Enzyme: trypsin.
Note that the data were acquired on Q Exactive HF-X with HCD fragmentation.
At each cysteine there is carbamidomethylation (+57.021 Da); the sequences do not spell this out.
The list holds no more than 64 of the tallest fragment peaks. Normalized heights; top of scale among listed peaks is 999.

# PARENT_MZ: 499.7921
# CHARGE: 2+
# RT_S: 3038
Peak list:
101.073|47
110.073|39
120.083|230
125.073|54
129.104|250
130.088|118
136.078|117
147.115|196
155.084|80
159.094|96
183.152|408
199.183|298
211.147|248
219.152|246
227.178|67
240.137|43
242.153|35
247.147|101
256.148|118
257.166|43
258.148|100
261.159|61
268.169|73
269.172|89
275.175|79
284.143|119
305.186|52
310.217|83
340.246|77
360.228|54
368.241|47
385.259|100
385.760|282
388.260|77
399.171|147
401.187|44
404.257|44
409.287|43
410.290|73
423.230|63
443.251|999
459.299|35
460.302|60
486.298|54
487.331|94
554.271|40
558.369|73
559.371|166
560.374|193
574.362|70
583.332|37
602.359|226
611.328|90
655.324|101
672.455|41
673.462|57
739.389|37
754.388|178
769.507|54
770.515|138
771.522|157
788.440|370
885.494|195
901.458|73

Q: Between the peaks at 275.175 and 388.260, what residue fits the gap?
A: Here the gap is 113.085, a match for leucine or isoleucine (L/I) with its residue mass of 113.084.

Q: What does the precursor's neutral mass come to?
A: It is 997.570 Da, since (m/z − 1.00728) × 2 gives that value.

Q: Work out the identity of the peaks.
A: 147.115 (y1), 275.175 (y2), 388.260 (y3), 487.331 (y4), 602.359 (y5), 788.440 (y6), 885.494 (y7), 443.251 (y7²⁺), 211.147 (b2), 611.328 (b5), 129.104 (y1-H2O), 130.088 (y1-NH3), 257.166 (y2-H2O), 258.148 (y2-NH3), 183.152 (a2), 583.332 (a5), 242.153 (internal-LQ), 256.148 (internal-PW-CO), 284.143 (internal-PW), 399.171 (internal-PWD), 401.187 (internal-WDV), 739.389 (internal-PWDVLQ), 101.073 (Q immonium), 159.094 (W immonium)

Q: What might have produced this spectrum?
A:
1. IPWDVLQK: almost certain, 99%
Another precursor seems to contribute: VFVTMFEK/2 at m/z 500.77, with 247.147 (b2), 423.230 (y3), 554.271 (y4), 655.324 (y5), 754.388 (y6), 901.458 (y7)